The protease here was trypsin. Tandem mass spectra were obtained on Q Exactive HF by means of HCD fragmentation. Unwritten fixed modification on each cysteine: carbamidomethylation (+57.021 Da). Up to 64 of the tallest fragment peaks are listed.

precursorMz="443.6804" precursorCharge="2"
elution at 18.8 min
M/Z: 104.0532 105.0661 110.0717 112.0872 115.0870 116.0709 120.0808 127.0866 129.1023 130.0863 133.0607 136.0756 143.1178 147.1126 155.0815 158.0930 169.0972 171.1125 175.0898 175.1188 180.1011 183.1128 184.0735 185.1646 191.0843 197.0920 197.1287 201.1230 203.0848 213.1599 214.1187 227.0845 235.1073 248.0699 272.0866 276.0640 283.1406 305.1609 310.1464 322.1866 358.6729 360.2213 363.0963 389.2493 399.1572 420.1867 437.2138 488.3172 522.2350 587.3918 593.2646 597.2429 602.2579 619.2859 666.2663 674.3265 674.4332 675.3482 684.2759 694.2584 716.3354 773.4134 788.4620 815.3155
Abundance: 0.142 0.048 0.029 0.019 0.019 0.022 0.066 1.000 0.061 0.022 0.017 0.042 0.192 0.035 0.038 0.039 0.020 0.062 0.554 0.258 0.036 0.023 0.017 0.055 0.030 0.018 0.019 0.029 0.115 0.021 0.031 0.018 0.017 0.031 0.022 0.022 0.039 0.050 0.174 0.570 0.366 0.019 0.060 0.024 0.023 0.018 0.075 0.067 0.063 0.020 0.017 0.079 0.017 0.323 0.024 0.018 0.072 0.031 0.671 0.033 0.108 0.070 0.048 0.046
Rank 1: AMSCDFR
Chance of being right: 0.99
Modified residues: only the fixed ones
Formula: C35H55N11O12S2
Mass error: -1.2 ppm
Bonds covered: 6 of 6
Neutral mass: 885.346 Da
Residues whose order the peaks leave open: none
Assignments:
y5+	684.2759
y2+	322.1866
a2+	175.0898
y1+	175.1188
imm. M	104.0532
b2+	203.0848
y4+	597.2429
y3+	437.2138
imm. F	120.0808
SCD internal	363.0963
y2-NH3+	305.1609
y6+	815.3155
y1-NH3+	158.0930
SC internal	248.0699
y5-H2O+	666.2663
y6-H2O++	399.1572
CD internal	276.0640
imm. R-NH3	112.0872
y3-NH3+	420.1867